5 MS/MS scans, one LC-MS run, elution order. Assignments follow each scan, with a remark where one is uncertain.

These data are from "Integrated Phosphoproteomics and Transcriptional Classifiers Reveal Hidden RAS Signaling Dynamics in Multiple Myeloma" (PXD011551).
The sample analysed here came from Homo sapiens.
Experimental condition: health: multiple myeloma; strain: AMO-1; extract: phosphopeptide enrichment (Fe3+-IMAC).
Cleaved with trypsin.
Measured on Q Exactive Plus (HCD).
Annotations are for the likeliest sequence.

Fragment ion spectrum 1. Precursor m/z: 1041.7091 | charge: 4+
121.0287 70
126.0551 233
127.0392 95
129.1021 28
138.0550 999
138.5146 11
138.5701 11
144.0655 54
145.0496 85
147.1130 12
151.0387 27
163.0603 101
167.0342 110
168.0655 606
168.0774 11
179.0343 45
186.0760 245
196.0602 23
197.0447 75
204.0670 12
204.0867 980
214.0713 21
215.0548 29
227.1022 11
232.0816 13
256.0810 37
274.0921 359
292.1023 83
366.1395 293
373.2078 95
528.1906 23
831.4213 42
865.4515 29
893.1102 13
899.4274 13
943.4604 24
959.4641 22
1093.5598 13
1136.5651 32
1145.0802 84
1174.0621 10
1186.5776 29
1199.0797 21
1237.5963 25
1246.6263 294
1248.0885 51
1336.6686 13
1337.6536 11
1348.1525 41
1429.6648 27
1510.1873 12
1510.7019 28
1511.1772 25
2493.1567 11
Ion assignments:
mz,ion
138.06,HexNAc fragment oxonium
204.09,HexNAc oxonium
168.07,HexNAc-2H2O oxonium
274.09,NeuAc-H2O oxonium
1246.63,Y1++
366.14,HexHexNAc oxonium
186.08,HexNAc-H2O oxonium
373.21,y3
1145.08,Y0++
292.10,NeuAc oxonium
144.07,HexNAc fragment oxonium
831.42,Y1+++
1348.15,Y2++
865.45,y7
129.10,y1-H2O
528.19,Hex2HexNAc oxonium
1336.67,y12
1093.56,y9
147.11,y1
227.10,int(PE)
Call: IFDKN(+1872.65)STFGSVEVHNLQPEK at M+2
Reliability: very likely
Monoisotopic mass: 4160.7942 Da
Bond coverage: 5 of 19
From protein: ADP-ribosyl cyclase/cyclic ADP-ribose hydrolase 1 (CD38, P28907)
Protein positions: 215-234

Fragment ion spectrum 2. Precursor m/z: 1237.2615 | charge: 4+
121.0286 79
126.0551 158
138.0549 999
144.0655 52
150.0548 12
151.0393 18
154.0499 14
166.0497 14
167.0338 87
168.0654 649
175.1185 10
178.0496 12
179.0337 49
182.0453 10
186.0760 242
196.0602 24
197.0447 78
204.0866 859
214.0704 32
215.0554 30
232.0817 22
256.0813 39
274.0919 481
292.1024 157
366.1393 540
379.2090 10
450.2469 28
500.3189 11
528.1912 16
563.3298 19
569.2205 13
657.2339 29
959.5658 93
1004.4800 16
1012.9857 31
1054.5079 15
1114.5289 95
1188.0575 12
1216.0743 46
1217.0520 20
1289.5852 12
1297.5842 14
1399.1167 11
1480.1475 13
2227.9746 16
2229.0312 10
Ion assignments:
mz,ion
138.05,HexNAc fragment oxonium
204.09,HexNAc oxonium
168.07,HexNAc-2H2O oxonium
366.14,HexHexNAc oxonium
274.09,NeuAc-H2O oxonium
186.08,HexNAc-H2O oxonium
292.10,NeuAc oxonium
1114.53,Y1++
959.57,y9
144.07,HexNAc fragment oxonium
1216.07,Y2++
1012.99,Y0++
657.23,HexHexNAcNeuAc oxonium
450.25,y4
563.33,y5
528.19,Hex2HexNAc oxonium
379.21,y3
175.12,y1
Call: SSC(+57.02)GKENTSDPSLVIAFGR with an N-glycan of about 2920 Da, composition not settled, taking the precursor as the M+1 isotope peak
Reliability: very likely

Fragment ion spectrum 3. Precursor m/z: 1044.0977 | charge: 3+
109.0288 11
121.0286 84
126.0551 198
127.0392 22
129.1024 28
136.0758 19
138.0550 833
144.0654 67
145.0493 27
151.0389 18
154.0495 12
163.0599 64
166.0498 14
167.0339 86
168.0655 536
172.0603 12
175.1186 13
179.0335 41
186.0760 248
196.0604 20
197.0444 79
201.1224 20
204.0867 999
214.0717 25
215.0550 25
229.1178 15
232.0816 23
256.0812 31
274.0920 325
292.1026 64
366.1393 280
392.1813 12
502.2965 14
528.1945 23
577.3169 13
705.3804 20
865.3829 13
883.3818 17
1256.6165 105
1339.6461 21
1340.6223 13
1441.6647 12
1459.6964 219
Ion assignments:
mz,ion
204.09,HexNAc oxonium
138.06,HexNAc fragment oxonium
168.07,HexNAc-2H2O oxonium
274.09,NeuAc-H2O oxonium
366.14,HexHexNAc oxonium
186.08,HexNAc-H2O oxonium
1459.70,Y1
1256.62,Y0
144.07,HexNAc fragment oxonium
292.10,NeuAc oxonium
129.10,y1-H2O
528.19,Hex2HexNAc oxonium
201.12,a2
136.08,Imm-Y
883.38,b8
229.12,b2
502.30,y5
865.38,b8-H2O
392.18,b3
Call: DIYTFDGALN(+1872.65)K at M+1
Reliability: very likely
Monoisotopic mass: 3128.2589 Da
Bond coverage: 4 of 10
From protein: Leukocyte surface antigen CD47 (CD47, Q08722)
Protein positions: 64-74

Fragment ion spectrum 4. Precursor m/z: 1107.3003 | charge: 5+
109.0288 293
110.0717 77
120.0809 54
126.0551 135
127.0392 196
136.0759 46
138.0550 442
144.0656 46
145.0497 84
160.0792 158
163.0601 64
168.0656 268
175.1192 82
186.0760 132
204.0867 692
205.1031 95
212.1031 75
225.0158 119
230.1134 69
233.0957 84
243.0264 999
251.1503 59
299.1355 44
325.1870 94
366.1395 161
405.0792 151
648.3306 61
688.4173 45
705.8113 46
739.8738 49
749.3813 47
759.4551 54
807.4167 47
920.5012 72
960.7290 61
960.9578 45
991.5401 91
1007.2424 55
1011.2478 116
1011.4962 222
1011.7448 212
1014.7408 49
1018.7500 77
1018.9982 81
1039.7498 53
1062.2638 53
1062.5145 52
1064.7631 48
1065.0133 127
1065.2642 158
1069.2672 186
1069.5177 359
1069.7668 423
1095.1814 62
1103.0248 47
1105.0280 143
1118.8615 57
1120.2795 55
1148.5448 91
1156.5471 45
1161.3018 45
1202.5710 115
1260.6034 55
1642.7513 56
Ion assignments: none
Call: no confident match

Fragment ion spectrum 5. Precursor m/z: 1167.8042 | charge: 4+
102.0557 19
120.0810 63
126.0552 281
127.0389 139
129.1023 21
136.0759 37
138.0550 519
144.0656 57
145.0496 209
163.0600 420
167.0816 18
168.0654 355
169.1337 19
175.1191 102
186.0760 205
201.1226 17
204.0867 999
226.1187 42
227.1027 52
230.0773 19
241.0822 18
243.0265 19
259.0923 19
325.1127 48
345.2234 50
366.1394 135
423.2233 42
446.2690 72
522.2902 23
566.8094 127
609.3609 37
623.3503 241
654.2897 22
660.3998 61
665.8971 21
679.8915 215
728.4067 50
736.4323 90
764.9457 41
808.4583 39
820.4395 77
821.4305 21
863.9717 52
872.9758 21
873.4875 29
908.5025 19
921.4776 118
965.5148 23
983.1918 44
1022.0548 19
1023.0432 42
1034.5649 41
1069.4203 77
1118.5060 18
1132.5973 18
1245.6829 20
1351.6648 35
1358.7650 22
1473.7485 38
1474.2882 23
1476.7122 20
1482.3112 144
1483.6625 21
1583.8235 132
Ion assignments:
mz,ion
204.09,HexNAc oxonium
138.06,HexNAc fragment oxonium
168.07,HexNAc-2H2O oxonium
623.35,b11++
679.89,b12++
186.08,HexNAc-H2O oxonium
1482.31,Y0++
366.14,HexHexNAc oxonium
1583.82,Y1++
566.81,b10++
921.48,y8
175.12,y1
736.43,b13++
820.44,y7
446.27,y4
660.40,y6
144.07,HexNAc fragment oxonium
863.97,b16-H2O++
345.22,y3
764.95,b14++
1034.56,y9
808.46,b15++
965.51,b18++
1358.77,b12
872.98,b16++
1245.68,b11
908.50,b17++
102.06,Imm-E
1022.05,b19++
1132.60,b10
201.12,b2
Call: LSLHRPALEDLLLGSEAN(+1702.58)LTC(+57.02)TLTGLR at M+2
Reliability: very likely
Monoisotopic mass: 4665.1723 Da
Bond coverage: 16 of 26